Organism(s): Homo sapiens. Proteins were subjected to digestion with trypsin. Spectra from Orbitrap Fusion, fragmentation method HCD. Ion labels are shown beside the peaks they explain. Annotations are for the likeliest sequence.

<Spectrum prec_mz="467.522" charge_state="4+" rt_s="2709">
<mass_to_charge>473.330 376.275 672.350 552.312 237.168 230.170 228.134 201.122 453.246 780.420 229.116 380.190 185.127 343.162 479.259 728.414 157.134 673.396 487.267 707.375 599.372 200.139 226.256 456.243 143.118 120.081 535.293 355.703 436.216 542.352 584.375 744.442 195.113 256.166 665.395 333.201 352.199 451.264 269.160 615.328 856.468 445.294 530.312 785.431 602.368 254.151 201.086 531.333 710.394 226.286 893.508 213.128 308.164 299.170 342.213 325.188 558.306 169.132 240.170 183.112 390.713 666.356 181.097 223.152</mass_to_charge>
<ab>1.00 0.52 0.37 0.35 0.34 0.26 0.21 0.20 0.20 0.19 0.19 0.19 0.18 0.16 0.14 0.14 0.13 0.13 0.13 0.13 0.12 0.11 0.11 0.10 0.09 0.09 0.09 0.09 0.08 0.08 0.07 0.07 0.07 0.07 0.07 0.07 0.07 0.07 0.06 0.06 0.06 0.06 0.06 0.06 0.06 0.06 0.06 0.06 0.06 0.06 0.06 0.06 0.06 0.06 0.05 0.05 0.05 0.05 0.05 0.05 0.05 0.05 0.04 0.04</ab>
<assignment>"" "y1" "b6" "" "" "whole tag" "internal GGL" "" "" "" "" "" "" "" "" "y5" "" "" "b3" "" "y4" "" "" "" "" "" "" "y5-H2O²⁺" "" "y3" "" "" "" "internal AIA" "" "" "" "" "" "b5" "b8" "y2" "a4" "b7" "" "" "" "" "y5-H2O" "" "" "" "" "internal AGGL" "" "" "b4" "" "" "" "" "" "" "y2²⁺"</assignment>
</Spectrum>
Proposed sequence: (tmt)-EAGAGGLAIAVEGPS(-h2o)K(tmt)
Certainty: 0.90
Other contenders: none
Calculated mass: 1866.0617 Da; Explained intensity: 31%; Bonds covered: 11 of 15; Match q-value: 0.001; From protein: Filamin-A (FLNA, P21333); Location: 2265-2280; Taxon: Homo sapiens; Neutral mass: 1866.059 Da; Order taken from the database: E1-G3, I9-V11